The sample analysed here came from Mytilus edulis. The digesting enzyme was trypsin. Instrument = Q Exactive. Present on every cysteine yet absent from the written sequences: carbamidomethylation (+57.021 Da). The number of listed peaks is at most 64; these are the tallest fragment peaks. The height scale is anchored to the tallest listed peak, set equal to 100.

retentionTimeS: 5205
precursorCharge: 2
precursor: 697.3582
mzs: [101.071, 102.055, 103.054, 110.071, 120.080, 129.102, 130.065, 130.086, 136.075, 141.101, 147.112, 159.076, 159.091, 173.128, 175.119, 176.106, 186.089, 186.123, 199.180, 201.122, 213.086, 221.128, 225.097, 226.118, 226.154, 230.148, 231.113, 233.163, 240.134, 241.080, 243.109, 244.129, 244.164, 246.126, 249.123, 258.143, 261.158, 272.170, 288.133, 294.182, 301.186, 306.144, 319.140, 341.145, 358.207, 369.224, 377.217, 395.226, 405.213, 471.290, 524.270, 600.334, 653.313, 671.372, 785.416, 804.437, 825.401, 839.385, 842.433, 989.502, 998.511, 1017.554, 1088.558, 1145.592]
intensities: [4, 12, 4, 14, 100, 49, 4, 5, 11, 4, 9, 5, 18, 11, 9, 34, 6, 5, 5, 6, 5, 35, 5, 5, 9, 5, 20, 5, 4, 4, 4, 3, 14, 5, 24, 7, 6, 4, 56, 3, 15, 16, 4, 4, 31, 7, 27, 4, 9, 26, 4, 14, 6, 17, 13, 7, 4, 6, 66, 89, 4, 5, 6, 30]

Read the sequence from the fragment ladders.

The precursor, m/z 697.3582 with charge state 2+, has neutral mass 1392.702 Da.

y series, read from the C-terminus, starting from water plus a proton (19.018):
y1 147.112: +128.094 = K
y2 244.164: +97.052 = P
y3 301.186: +57.022 = G
y4 358.207: +57.021 = G
y5 471.290: +113.083 = L/I
y6 600.334: +129.044 = E
y7 671.372: +71.038 = A
y8 785.416: +114.044 = N
y9 842.433: +57.017 = G
y10 989.502: +147.069 = F
y(n) 1145.592: +156.090 = tentatively R, or G + V, order unknown
From the end of the y ladder to the whole peptide (MH+): 248.12 = tentatively F + T, order unknown

b series, reading in from the N-terminus, initial value a proton (1.007):
b2 249.123: +248.116 = tentatively F + T, order unknown
b3 306.144: +57.021 = G
b4 405.213: +99.069 = V

So far the sequence reads [gap 248.116]GVFGNAELGGPK, with masses in place of the unread parts. Leu and Ile weigh the same, so both are written L.

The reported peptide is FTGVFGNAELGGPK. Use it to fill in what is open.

FT accounts for the 248.116 gap (calc. 248.116).
Whole peptide: calculated 1392.704 Da, measured 1392.702.

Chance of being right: 0.99
Ion assignments:
imm. E: 102.055
imm. F: 120.080
y1-H2O+: 129.102
y1-NH3+: 130.086
y1+: 147.112
TG internal: 159.076
a2+: 221.128
y2-H2O+: 226.154
b2-H2O+: 231.113
TGV-H2O internal: 240.134
GNA internal: 243.109
y2+: 244.164
b2+: 249.123
TGV internal: 258.143
b3-H2O+: 288.133
y3+: 301.186
b3+: 306.144
FGN internal: 319.140
y4+: 358.207
a4+: 377.217
b4+: 405.213
y5+: 471.290
y6+: 600.334
y7+: 671.372
y8+: 785.416
y9-NH3+: 825.401
y9+: 842.433
y10+: 989.502
y12+: 1145.592